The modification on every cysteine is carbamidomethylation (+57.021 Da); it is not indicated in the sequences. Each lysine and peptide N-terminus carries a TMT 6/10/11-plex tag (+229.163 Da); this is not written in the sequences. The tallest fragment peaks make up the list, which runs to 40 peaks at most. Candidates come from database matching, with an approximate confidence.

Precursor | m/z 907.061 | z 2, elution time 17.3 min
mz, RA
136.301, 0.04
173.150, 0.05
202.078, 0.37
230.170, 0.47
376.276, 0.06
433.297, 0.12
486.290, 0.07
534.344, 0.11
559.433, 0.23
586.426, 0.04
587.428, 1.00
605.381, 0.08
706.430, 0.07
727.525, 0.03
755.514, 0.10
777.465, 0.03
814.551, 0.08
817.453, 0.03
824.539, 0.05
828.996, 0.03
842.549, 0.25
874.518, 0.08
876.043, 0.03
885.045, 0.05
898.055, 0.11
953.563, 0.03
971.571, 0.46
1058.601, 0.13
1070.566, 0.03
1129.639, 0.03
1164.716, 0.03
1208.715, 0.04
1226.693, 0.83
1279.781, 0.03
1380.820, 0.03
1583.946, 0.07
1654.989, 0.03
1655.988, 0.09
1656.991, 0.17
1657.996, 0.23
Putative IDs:
1. KPASPPATATGK (prob. 99%)
Modifications: only the fixed ones
Chemical formula: C73[13C]12H144N17[15N]3O22
Matched intensity: 77%
Bond coverage: 11 of 11
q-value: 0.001
Stretches of unproven order: none
Interpreted peaks: 376.28 is y1 | 433.30 is y2 | 534.34 is y3 | 605.38 is y4 | 706.43 is y5 | 777.47 is y6 | 874.52 is y7 | 971.57 is y8 | 486.29 is y8²⁺ | 1058.60 is y9 | 1129.64 is y10 | 1226.69 is y11 | 587.43 is b1 | 755.51 is b3 | 842.55 is b4 | 1279.78 is b9 | 1380.82 is b10 | 953.56 is y8-H2O | 824.54 is b4-H2O | 559.43 is a1 | 727.53 is a3 | 814.55 is a4 | 898.06 is p-H2O²⁺ | 230.17 is cleaved tag

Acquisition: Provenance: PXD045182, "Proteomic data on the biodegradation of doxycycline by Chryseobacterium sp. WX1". Source organism: Chryseobacterium sp. P567. Sample details: strain: WX1; material: cells; time: 24 h; medium: doxycycline degradation medium. Protease: trypsin. These are HCD spectra acquired on Orbitrap Exploris 480.